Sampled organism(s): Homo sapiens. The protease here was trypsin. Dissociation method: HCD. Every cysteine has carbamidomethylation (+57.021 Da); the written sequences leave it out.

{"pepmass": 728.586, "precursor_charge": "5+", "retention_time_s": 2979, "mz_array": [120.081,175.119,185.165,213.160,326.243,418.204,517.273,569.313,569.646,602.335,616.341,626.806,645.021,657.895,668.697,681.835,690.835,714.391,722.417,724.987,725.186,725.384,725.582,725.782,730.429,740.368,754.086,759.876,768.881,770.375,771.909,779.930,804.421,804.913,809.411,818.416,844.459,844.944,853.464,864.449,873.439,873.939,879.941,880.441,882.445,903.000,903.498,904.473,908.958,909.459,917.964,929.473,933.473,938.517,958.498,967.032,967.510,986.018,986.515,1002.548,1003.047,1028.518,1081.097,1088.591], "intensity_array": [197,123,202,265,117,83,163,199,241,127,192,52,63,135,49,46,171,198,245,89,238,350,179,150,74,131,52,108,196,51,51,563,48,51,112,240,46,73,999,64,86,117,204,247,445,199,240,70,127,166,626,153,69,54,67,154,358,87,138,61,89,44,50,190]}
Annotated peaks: 175.119 y1 +R, 418.204 y3 +QD, 517.273 y4 +V, 616.341 y5 +V, 657.895 y11^2, 722.417 y12^2 +E, 779.930 y13^2 +D, 853.464 y14^2 +F, 569.313 y14^3, 903.000 y15^2 +V, 602.335 y15^3, 938.517 y16^2 +A, 967.032 y17^2 +G, 645.021 y17^3, 1002.548 y18^2 +A, 668.697 y18^3, 1028.518 b10, 626.806 b12^2 +SH, 690.835 b13^2 +Q, 740.368 b14^2 +V, 768.881 b15^2 +G, 818.416 b16^2 +V, 882.445 b18^2 +AG, 917.964 b19^2 +A, 844.459 y14-H2O^2, 681.835 b13-H2O^2, 759.876 b15-H2O^2, 809.411 b16-H2O^2, 873.439 b18-H2O^2, 873.939 b18-NH3^2, 908.958 b19-H2O^2, 958.498 b20-H2O^2, 724.987 prec-H2O^5, 725.186 prec-NH3^5, 185.165 internal LV-CO, 213.160 internal LV, 326.243 internal ILV, 120.081 imm(F), 569.646 y14^3+i, 725.384 prec-NH3^5+i, 725.582 prec-NH3^5+2i, 725.782 prec-NH3^5+3i, 903.498 y15^2+i, 909.459 b19-H2O^2+i, 1003.047 y18^2+i
Interpretation: EGPSRLPGYASHQVGVAGAVFDESTRKILVVQDR (confidence 99%)
Chemical formula: C159H256N48O50
Calculated mass: 3637.8965 Da
Intensity explained: 79%
Bonds covered: 17 of 33
Protein: Nucleoside diphosphate-linked moiety X motif 6 (NUDT6, P53370)
Order not shown by the fragments: E1-A10, S11-H12, S24-L29, Q32-D33